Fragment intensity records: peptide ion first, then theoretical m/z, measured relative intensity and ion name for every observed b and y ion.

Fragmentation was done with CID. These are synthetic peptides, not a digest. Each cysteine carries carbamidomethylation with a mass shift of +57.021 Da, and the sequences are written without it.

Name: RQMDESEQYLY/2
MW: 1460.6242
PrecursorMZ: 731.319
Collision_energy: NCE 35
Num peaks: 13
295.17 6 y2
458.23 2 y3
502.71 1 b8 2+
531.23 2 b4
584.24 46 b9 2+
586.29 2 y4
640.78 100 b10 2+
660.28 3 b5
747.31 1 b6
876.35 3 b7
1004.41 9 b8
1167.47 16 b9
1280.56 2 b10

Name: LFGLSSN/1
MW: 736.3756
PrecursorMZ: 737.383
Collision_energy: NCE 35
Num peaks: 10
220.09 5 y2
261.16 21 b2
307.12 34 y3
318.18 99 b3
420.21 16 y4
431.27 100 b4
477.23 100 y5
518.30 79 b5
605.33 94 b6
624.30 33 y6

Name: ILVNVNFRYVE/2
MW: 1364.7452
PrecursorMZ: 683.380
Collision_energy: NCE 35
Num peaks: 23
227.18 11 b2
247.13 4 y2
326.24 7 b3
410.19 5 y3
440.29 9 b4
478.79 4 b8 2+
539.36 20 b5
560.32 98 b9 2+
566.29 18 y4
570.30 29 y9 2+
609.85 100 b10 2+
626.84 4 y10 2+
653.40 9 b6
713.36 17 y5
800.47 9 b7
827.40 61 y6
926.47 19 y7
956.57 16 b8
1040.52 42 y8
1119.63 30 b9
1139.58 34 y9
1218.70 12 b10
1252.67 1 y10

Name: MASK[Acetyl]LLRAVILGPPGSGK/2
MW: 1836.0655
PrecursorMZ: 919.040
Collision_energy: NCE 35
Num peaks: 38
291.17 2 y3
348.19 2 y4
445.24 13 y5
460.22 1 b4
506.80 3 b9 2+
542.29 47 y6
563.34 4 b10 2+
573.31 2 b5
576.35 2 y12 2+
599.31 62 y7
632.89 2 y13 2+
648.40 1 b12 2+
686.39 6 b6
689.43 2 y14 2+
696.92 3 b13 2+
712.40 47 y8
745.45 2 b14 2+
774.49 5 y15 2+
817.48 19 b16 2+
818.00 10 y16 2+
825.48 32 y9
842.49 10 b7
853.52 5 y17 2+
924.55 1 y10
995.59 9 y11
1012.60 31 b9
1125.68 64 b10
1151.69 7 y12
1238.77 100 b11
1264.77 5 y13
1295.79 57 b12
1377.86 4 y14
1392.84 6 b13
1546.91 3 b15
1547.96 3 y15
1633.95 4 b16
1635.00 6 y16
1690.97 3 b17

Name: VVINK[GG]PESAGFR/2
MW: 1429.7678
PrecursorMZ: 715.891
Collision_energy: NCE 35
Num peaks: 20
312.23 2 b3
322.19 2 y2
379.21 6 y3
426.27 3 b4
450.25 4 y4
503.26 9 y8 2+
537.28 8 y5
555.30 1 b10 2+
560.28 29 y9 2+
616.82 65 y10 2+
666.32 6 y6
668.41 36 b5
763.37 100 y7
894.50 3 b7
981.54 1 b8
1005.51 12 y8
1052.57 3 b9
1119.55 14 y9
1232.64 6 y10
1256.66 2 b11

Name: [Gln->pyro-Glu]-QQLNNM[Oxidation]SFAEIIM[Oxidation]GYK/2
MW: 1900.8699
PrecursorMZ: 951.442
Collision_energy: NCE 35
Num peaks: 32
310.18 3 y2
353.18 3 b3
367.20 21 y3
467.22 16 b4
470.74 3 y8 2+
514.23 51 y4
544.28 1 y9 2+
581.27 17 b5
627.32 64 y5
661.31 1 y11 2+
718.33 17 y12 2+
728.30 100 b6
740.40 69 y6
775.35 42 y13 2+
815.34 31 b7
831.90 47 y14 2+
869.44 60 y7
895.93 7 y15 2+
940.48 63 y8
962.40 10 b8
1033.44 31 b9
1087.55 29 y9
1162.48 35 b10
1174.58 54 y10
1275.57 36 b11
1321.62 18 y11
1388.65 30 b12
1435.66 22 y12
1535.69 13 b13
1549.70 3 y13
1592.71 2 b14
1755.77 14 b15

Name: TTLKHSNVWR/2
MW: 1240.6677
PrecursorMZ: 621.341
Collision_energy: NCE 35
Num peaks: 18
361.20 5 y2
399.70 12 y6 2+
444.28 5 b4
460.27 2 y3
463.75 12 y7 2+
520.29 19 y8 2+
534.29 1 b9 2+
570.82 5 y9 2+
574.31 6 y4
581.34 5 b5
661.34 32 y5
668.37 2 b6
782.42 2 b7
798.40 100 y6
881.48 4 b8
926.50 10 y7
1039.58 4 y8
1067.56 4 b9

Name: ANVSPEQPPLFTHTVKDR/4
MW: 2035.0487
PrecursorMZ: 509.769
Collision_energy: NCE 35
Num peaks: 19
186.09 9 b2
285.16 9 b3
286.16 2 y7 3+
372.19 7 b4
372.88 1 y9 3+
437.58 50 y11 3+
469.24 1 b5
502.27 4 y8 2+
555.63 94 y14 3+
558.81 2 y9 2+
584.64 100 y15 3+
598.28 4 b6
607.34 12 y10 2+
617.66 11 y16 3+
618.36 27 y5
655.86 47 y11 2+
719.89 3 y12 2+
726.34 7 b7
832.94 3 y14 2+